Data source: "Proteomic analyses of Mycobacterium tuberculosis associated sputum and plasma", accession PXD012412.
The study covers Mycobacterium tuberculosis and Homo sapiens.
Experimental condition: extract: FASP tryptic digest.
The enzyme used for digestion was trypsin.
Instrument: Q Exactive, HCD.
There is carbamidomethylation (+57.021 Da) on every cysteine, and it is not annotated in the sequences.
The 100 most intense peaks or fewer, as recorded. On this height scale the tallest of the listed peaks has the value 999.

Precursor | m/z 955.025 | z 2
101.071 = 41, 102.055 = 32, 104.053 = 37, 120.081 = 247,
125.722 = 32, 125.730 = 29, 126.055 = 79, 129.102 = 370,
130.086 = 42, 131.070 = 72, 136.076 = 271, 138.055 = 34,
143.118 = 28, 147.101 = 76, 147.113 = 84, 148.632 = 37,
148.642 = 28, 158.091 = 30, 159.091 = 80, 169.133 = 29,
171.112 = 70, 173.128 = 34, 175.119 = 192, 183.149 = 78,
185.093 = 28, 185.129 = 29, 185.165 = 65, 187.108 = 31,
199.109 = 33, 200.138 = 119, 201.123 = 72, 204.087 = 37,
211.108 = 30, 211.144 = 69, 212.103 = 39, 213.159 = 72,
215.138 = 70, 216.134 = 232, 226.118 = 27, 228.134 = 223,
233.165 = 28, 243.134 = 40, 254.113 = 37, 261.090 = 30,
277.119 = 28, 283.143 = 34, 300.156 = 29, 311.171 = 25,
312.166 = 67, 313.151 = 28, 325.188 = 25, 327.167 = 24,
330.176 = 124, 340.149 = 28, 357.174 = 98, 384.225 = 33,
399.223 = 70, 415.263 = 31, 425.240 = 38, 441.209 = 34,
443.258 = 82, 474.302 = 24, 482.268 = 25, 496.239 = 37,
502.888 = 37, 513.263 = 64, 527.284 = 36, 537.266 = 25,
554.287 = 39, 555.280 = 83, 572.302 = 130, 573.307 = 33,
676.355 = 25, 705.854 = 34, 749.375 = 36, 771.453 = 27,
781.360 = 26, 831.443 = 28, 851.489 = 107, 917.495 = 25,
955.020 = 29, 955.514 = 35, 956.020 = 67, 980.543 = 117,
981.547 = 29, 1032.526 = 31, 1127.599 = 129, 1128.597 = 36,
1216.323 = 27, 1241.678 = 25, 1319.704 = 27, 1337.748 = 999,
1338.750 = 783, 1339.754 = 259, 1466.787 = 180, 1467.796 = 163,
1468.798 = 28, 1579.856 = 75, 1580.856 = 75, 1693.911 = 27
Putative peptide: SKNLEPLFETYLSVLR (99%)
Mods: none; Elemental formula: C88H141N21O26; Explained intensity: 72%; Backbone bonds with an ion: 9 of 15; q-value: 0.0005; Protein: Keratin, type II cytoskeletal 4 (KRT4, P19013); Taxon: Homo sapiens; Observed mass: 1908.035 Da
Peak identities: 1337.748 y(11), 1338.750 y(11) isotope, 136.076 immonium Y, 1339.754 y(11) 2nd isotope, 120.081 immonium F, 216.134 b(2), 228.134 int. NL, 175.119 y(1), 1466.787 y(12), 1467.796 y(12) isotope, 572.302 b(5), 1127.599 y(9), 330.176 b(3), 200.138 int. NL-CO, 980.543 y(8), 851.489 y(7), 357.174 int. NLE, 555.280 b(5)-NH3, 443.258 b(4), 183.149 int. PL-CO, 1579.856 y(13), 1580.856 y(13) isotope, 201.123 int. LS, 213.159 int. VL, 215.138 int. LE-CO, 211.144 int. PL, 312.166 b(3)-H2O, 956.020 p^2 2nd isotope, 185.165 int. VL-CO, 243.134 int. LE, 554.287 b(5)-H2O, 1128.597 y(9) isotope, 955.514 p^2 isotope, 173.128 int. LS-CO, 199.109 b(2)-NH3, 573.307 b(5) isotope, 102.055 immonium E, 415.263 a(4), 187.108 int. SV, 158.091 y(1)-NH3, 981.547 y(8) isotope, 955.020 p^2, 277.119 int. FE, 313.151 b(3)-NH3, 1468.798 y(12) 2nd isotope, 1693.911 y(14), 482.268 y(8)-NH3^2, 474.302 y(4)